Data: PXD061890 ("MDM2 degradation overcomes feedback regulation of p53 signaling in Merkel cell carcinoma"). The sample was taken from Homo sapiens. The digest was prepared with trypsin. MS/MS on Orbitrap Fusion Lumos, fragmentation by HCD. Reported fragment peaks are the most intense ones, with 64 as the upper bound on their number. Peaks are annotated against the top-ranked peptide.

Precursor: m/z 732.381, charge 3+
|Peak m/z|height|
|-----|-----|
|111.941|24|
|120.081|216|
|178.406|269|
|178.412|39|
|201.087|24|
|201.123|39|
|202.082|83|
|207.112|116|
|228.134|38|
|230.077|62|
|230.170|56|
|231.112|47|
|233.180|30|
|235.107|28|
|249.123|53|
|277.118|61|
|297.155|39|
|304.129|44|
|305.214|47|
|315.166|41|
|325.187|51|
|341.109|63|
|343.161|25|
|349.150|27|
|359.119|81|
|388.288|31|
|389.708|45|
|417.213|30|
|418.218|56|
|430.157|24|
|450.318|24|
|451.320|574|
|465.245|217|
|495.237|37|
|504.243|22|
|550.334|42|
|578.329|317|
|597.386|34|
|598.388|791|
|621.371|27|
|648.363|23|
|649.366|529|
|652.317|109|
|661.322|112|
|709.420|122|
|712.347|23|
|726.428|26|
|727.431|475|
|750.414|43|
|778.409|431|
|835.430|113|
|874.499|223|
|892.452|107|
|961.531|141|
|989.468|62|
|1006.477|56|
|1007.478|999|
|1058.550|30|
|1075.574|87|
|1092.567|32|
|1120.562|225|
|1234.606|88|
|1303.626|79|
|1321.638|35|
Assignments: y1 +K[TMTpro] (451.320); y2 +F (598.388); y3 +E (727.431); y4 +F (874.499); y5 +S (961.531); y6 +N (1075.574); b1 +[TMTpro]-C[Carbamidomethyl] (465.245); b2 +L (578.329); b3 +A (649.366); b4 +E (778.409); b5 +G (835.430); b6 +G (892.452); b7 +D (1007.478); b8 +L (1120.562); b9 +N (1234.606); b10 +S (1321.638); y3-H2O (709.420); y6-NH3 (1058.550); b7-H2O (989.468); b10-H2O (1303.626); a2 (550.334); a3 (621.371); a4 (750.414); a8 (1092.567); internal-AE (201.087); internal-NS (202.082); internal-SF-CO (207.112); internal-LN (228.134); internal-GGD (230.077); internal-SF (235.107); internal-FE-CO (249.123); internal-FE (277.118); internal-LNS-H2O (297.155); internal-LNS (315.166); internal-DLN (343.161); internal-NSF (349.150); internal-EGGD (359.119); imm F (120.081); intact tag (305.214)
Sequence: [TMTpro]-C[Carbamidomethyl]LAEGGDLNSFEFK[TMTpro] [99%]
Modified residues: a TMTpro tag on the N-terminus, carbamidomethylation on C1 and a TMTpro tag on K14; Molecular formula: C85[13C]14H153N19[15N]4O30S; Source protein: Protein lin-9 homolog (LIN9, Q5TKA1); Species: Homo sapiens; Residues whose order the peaks leave open: none